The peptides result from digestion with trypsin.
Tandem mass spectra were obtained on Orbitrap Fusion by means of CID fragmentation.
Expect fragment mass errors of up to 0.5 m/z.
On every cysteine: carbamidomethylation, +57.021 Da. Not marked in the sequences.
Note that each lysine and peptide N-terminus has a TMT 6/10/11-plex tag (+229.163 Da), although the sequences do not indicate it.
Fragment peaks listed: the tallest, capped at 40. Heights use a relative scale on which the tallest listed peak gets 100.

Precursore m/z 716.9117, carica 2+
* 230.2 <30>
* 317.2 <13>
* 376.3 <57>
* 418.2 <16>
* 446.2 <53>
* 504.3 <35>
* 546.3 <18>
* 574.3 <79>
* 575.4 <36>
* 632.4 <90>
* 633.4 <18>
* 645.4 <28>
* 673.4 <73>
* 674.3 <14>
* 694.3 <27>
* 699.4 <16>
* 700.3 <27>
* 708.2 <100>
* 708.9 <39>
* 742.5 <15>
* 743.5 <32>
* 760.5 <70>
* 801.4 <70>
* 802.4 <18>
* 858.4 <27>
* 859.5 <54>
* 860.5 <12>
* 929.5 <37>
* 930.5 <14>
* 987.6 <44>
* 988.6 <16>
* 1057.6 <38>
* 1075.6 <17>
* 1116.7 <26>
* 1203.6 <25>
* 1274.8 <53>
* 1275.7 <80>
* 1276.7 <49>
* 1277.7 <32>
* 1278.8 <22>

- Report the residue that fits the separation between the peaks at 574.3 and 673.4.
  A difference of 99.1 is observed; it matches valine (V), residue mass 99.1.

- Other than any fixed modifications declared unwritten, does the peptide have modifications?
  No, none to report.

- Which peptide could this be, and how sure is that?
  SEQVQGAQK (0.99)

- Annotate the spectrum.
  m/z 317.2: b1
m/z 376.3: y1
m/z 418.2: a2
m/z 446.2: b2
m/z 504.3: y2
m/z 546.3: a3
m/z 574.3: b3
m/z 575.4: y3
m/z 632.4: y4
m/z 633.4: y4 13C
m/z 645.4: a4
m/z 673.4: b4
m/z 674.3: b4 13C
m/z 708.2: precursor-18^2
m/z 708.9: precursor-17^2
m/z 742.5: y5-18
m/z 760.5: y5
m/z 801.4: b5
m/z 802.4: b5 13C
m/z 858.4: b6
m/z 859.5: y6
m/z 860.5: y6 13C
m/z 929.5: b7
m/z 930.5: b7 13C
m/z 987.6: y7
m/z 988.6: y7 13C
m/z 1057.6: b8
m/z 1116.7: y8

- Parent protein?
  Tyrosine-protein kinase JAK1 (JAK1, P23458), residues 485 to 493.